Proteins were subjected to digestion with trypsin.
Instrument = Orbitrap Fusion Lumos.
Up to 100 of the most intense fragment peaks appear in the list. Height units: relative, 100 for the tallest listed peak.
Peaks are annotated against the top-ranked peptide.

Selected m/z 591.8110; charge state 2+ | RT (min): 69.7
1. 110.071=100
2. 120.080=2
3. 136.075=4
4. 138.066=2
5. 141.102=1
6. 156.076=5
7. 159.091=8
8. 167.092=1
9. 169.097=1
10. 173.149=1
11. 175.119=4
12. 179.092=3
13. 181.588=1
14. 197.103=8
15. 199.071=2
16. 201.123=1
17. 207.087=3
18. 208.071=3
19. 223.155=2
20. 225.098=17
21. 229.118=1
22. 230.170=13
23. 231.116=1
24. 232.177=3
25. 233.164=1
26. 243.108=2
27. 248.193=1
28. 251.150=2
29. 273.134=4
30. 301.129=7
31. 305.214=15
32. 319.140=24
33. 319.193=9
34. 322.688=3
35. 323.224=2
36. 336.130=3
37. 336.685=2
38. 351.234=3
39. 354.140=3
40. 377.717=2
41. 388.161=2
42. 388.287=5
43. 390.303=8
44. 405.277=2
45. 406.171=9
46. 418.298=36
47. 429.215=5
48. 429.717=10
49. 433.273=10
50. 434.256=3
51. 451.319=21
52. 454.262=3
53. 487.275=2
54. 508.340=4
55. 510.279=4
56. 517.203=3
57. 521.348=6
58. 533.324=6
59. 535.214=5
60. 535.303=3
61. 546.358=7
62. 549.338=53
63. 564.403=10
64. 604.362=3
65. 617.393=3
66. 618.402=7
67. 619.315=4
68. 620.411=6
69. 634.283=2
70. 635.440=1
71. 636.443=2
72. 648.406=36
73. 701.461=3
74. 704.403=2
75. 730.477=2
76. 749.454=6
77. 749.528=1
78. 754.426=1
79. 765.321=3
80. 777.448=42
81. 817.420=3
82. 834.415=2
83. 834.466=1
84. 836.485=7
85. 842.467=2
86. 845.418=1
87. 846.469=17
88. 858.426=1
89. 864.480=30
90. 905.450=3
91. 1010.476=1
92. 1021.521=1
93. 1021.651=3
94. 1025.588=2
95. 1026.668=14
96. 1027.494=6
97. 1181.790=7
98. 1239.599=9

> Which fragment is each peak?
319.14: y(2) | 406.17: y(3) | 535.21: y(4) | 634.28: y(5) | 765.32: y(6) | 418.30: b(1) | 549.34: b(2) | 648.41: b(3) | 777.45: b(4) | 864.48: b(5) | 301.13: y(2)-H2O | 388.16: y(3)-H2O | 517.20: y(4)-H2O | 846.47: b(5)-H2O | 390.30: a(1) | 521.35: a(2) | 620.41: a(3) | 749.45: a(4) | 836.49: a(5) | 197.10: int(SH-CO) | 201.12: int(VE-CO) | 207.09: int(SH-H2O) | 225.10: int(SH) | 229.12: int(VE) | 231.12: int(MV) | 336.13: int(ESH-H2O) | 354.14: int(ESH) | 110.07: immonium H | 136.08: immonium Y | 305.21: whole tag

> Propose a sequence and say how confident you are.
{"[TMTpro]-LMVESHY": "very likely"}

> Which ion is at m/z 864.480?
Peak m/z 864.480 -> b(5): the first 5 residues (LMVES), charge 1+.

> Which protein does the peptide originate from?
Galactokinase (Galk1, Q9R0N0), residues 306 to 312.

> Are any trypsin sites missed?
No site was missed.